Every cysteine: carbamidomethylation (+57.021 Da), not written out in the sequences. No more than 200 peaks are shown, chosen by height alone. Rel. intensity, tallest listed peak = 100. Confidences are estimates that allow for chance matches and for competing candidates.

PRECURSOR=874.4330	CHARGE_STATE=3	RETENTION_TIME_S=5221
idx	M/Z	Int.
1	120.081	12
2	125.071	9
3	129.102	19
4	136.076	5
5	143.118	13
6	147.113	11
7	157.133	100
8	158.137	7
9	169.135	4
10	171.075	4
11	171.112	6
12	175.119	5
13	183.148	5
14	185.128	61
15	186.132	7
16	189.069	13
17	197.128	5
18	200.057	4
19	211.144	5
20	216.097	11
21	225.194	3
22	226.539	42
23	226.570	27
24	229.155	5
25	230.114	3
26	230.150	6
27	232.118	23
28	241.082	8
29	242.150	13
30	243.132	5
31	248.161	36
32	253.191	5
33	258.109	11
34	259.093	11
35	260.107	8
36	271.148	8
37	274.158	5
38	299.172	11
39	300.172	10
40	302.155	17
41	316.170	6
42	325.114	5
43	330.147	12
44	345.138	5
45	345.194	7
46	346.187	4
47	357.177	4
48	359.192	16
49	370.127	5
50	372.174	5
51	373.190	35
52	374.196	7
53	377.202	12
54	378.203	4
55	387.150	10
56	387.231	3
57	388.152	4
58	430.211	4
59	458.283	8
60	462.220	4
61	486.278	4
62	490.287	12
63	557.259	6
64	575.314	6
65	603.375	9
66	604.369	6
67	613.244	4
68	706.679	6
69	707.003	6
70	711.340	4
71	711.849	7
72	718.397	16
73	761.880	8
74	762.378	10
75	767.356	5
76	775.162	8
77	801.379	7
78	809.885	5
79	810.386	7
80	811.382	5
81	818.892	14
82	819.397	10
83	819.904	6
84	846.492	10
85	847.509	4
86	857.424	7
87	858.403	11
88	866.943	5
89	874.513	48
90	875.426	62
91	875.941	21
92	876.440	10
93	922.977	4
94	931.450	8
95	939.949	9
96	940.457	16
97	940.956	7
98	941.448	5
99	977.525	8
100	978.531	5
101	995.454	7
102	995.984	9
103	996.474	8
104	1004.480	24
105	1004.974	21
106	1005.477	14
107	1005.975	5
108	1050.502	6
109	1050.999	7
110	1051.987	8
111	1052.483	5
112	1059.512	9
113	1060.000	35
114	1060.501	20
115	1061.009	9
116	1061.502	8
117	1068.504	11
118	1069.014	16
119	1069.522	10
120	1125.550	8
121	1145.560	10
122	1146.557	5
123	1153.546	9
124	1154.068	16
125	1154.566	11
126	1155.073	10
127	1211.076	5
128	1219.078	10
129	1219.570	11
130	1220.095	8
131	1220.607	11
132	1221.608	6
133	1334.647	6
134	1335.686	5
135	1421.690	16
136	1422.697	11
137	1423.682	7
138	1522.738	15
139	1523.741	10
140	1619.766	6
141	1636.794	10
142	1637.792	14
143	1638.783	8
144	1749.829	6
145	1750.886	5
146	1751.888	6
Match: AIMGIQEELNTSNNEMKDLLETK
Match confidence: 99%
Not ruled out: none in contention
PTMs: none
Calculated mass: 2620.2724 Da
Matched intensity: 60%
Backbone bonds with an ion: 18 of 22
Organism: Fervidobacterium pennivorans
Cleavage: one end was not made by the enzyme
Peak identities:
  147.113 y1
  248.161 y2
  377.202 y3
  490.287 y4
  603.375 y5
  718.397 y6
  846.492 y7
  977.525 y8
  1334.647 y11
  1421.690 y12
  711.340 y12++
  1522.738 y13
  761.880 y13++
  1636.794 y14
  818.892 y14++
  939.949 y16++
  1004.480 y17++
  1068.504 y18++
  1153.546 y20++
  1219.078 y21++
  185.128 b2
  316.170 b3
  373.190 b4
  486.278 b5
  129.102 y1-H2O
  230.150 y2-H2O
  359.192 y3-H2O
  1619.766 y14-NH3
  809.885 y14-H2O++
  810.386 y14-NH3++
  931.450 y16-NH3++
  1059.512 y18-H2O++
  1060.000 y18-NH3++
  157.133 a2
  345.194 a4
  458.283 a5
  143.118 int GI-CO
  171.112 int GI
  189.069 int MG
  216.097 int NT
  230.114 int QE-CO
  241.082 int EE-H2O
  242.150 int IQ
  243.132 int EL
  258.109 int QE
  259.093 int EE
  299.172 int GIQ
  302.155 int IMG
  357.177 int ELN
  372.174 int EEL
  387.150 int QEE
  430.211 int MGIQ
  158.137 a2 13C
  186.132 b2 13C
  374.196 b4 13C
  378.203 y3 13C
  388.152 int QEE 13C
  762.378 y13++ 13C
  819.397 y14++ 13C
  819.904 y14++ 13C2
  940.457 y16++ 13C
  940.956 y16++ 13C2
  978.531 y8 13C
  1004.974 y17++ 13C
  1005.477 y17++ 13C2
  1005.975 y17++ 13C3
  1060.501 y18-NH3++ 13C
  1061.009 y18-NH3++ 13C2
  1061.502 y18-NH3++ 13C3
  1069.014 y18++ 13C
  1069.522 y18++ 13C2
  1219.570 y21++ 13C
  1422.697 y12 13C
  1523.741 y13 13C
  1637.792 y14 13C
  1638.783 y14 13C2

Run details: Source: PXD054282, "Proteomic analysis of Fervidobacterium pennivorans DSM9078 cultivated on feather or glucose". In terms of species, the sample is from Fervidobacterium pennivorans DSM 9078. Sample details: strain: DSM 9078; genome: CP003260. The proteins were cleaved with trypsin. Spectra were acquired on Orbitrap Exploris 480.